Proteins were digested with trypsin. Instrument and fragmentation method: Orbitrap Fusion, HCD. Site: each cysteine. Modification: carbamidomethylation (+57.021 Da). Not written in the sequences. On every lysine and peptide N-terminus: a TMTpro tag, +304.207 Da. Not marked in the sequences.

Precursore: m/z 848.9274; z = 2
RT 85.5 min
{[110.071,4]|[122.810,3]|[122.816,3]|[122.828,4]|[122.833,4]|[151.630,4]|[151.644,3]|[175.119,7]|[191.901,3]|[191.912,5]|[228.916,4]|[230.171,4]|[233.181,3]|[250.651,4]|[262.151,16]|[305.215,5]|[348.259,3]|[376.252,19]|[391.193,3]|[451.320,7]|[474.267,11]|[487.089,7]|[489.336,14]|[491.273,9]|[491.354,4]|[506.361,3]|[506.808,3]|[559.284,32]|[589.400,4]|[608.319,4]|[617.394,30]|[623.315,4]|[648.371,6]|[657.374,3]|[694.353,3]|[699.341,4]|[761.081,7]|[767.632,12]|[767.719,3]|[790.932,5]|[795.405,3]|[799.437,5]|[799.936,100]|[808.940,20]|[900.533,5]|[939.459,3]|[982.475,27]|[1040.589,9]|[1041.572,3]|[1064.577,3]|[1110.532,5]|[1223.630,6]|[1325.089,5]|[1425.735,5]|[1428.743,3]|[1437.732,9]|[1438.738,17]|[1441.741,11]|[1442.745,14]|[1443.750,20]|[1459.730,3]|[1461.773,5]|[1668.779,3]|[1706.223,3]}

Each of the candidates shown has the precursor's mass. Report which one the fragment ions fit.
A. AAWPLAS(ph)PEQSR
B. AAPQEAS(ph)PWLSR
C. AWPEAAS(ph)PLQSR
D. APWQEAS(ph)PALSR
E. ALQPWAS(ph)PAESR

Final answer: E, ALQPWAS(ph)PAESR. b and y ions matched: 3 for A, 3 for B, 3 for C, 3 for D and 8 for E.

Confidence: almost certain
What each peak is: prec-H3PO4++ = 799.94; y5 = 559.28; b3 = 617.39; y9-H3PO4 = 982.48; b1 = 376.25; y2 = 262.15; b2 = 489.34; b7-H3PO4 = 1040.59; y1 = 175.12; cleaved tag = 305.22; b5 = 900.53; y10-H3PO4 = 1110.53; a3 = 589.40; y7-H3PO4 = 699.34; y3 = 391.19; a1 = 348.26